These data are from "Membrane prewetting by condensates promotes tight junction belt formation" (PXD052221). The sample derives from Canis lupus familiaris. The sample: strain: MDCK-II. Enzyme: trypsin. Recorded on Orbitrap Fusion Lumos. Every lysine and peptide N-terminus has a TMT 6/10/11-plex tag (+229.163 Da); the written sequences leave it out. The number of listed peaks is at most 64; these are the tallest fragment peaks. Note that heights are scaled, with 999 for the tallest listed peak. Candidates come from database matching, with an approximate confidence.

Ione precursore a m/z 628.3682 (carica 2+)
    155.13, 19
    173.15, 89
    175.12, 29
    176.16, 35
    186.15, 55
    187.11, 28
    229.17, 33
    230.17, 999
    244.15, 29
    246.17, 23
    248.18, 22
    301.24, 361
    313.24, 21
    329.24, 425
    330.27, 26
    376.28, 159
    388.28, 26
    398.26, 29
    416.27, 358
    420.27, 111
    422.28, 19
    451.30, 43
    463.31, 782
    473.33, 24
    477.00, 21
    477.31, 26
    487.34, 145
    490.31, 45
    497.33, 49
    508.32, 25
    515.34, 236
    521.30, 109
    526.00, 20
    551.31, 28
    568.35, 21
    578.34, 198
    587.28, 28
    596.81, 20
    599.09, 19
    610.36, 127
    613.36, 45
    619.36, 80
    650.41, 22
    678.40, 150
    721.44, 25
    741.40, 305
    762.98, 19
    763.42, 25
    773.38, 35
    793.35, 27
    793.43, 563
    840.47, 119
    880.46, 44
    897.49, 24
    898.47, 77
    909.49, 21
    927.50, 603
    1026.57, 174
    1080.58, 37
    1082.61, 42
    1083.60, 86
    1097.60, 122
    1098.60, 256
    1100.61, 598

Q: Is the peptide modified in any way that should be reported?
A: None.

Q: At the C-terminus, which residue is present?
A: Lysine (K)

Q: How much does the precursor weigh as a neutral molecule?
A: It comes to 1254.722 Da, via (m/z − 1.00728) × 2.

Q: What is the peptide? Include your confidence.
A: VSVYDSK
Certainty: high

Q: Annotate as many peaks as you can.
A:
376.28	y1
463.31	y2
578.34	y3
741.40	y4
840.47	y5
927.50	y6
329.24	b1
416.27	b2
515.34	b3
678.40	b4
793.43	b5
880.46	b6
909.49	y6-18
398.26	b2-18
497.33	b3-18
301.24	a1
388.28	a2
487.34	a3
650.41	a4
619.36	parent-18^2
187.11	internal-SV
230.17	whole tag

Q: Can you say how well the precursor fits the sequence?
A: Theory gives m/z 628.3686; the error is then -0.6 ppm.

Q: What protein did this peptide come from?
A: Double-stranded RNA-specific adenosine deaminase (A0A8C0RSI7), residues 1053 to 1059; it is shared, with other genes numbering 2.

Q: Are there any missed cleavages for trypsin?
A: Missed cleavages: none.

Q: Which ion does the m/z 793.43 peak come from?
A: Identity of m/z 793.43: b5 - the first 5 residues (VSVYD), charge 1+.